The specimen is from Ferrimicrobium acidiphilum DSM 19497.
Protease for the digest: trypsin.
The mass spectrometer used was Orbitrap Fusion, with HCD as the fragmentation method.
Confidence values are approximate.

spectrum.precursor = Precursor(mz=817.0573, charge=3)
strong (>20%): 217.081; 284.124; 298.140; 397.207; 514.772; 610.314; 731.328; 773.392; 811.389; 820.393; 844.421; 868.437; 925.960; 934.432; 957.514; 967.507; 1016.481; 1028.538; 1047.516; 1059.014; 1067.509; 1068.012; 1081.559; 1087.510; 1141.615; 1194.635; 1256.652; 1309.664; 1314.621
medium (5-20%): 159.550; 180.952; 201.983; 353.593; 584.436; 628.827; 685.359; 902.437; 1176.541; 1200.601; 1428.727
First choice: DTVPADPYYLNLANEYSYNVK (confident)
Modifications: none | Theoretical neutral mass: 2448.1485 Da | Mass error: +0.6 ppm | Bonds covered: 10 of 20 | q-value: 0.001 | From protein: Heme-binding protein A (hbpA, A0A0D8FTQ9) | Organism: Ferrimicrobium acidiphilum | Measured neutral mass: 2448.150 Da | Order taken from the database: D1-T2, P4-D6, P7-L10, S17-K21
Matched peaks: 610.314 [y5], 773.392 [y6], 902.437 [y7], 1016.481 [y8], 1087.510 [y9], 1200.601 [y10], 1314.621 [y11], 925.960 [y15(2+)], 1067.509 [y18(2+)], 217.081 [b2], 868.437 [y14-18(2+)], 1059.014 [y18-17(2+)], 298.140 [b3-18], 811.389 [precursor-17(3+)], 284.124 [PAD internal], 1068.012 [y18(2+)+i]